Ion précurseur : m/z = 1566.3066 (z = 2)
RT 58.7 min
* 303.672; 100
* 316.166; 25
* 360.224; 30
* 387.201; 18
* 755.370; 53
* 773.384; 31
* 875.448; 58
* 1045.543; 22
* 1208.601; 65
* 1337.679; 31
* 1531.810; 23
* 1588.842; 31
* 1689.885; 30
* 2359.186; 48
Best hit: AVEGTPFAPLAEQMTGPLIYGISEDAIAAAK, 90%
PTMs: none
Theoretical neutral mass: 3130.5897 Da
Error: +2.9 ppm
Share of listed intensity explained: 75%
Cleavages seen: 9 of 30
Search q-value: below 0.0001
Neutral mass: 3130.599 Da
Peak assignments: [(360.224, "y_4"), (875.448, "y_9"), (1045.543, "y_11"), (1208.601, "y_12"), (1531.810, "y_15"), (1588.842, "y_16"), (1689.885, "y_17"), (2359.186, "y_23"), (1337.679, "y_26^2+"), (773.384, "b_8"), (755.370, "b_8-H2O")]

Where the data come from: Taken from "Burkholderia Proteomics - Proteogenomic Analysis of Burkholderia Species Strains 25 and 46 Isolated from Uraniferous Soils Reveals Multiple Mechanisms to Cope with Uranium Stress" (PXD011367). The sample was obtained from Burkholderia sp. H5.7(2011). Sample conditions: strain: SRS-46; genome: SAMN08567954; material: cells; treatment: untreated (no uranium); dose: 0 µM uranium; time: 1 day; medium: 4 M medium with 0.04% yeast extract. The proteins were cleaved with trypsin. Source instrument: Q Exactive.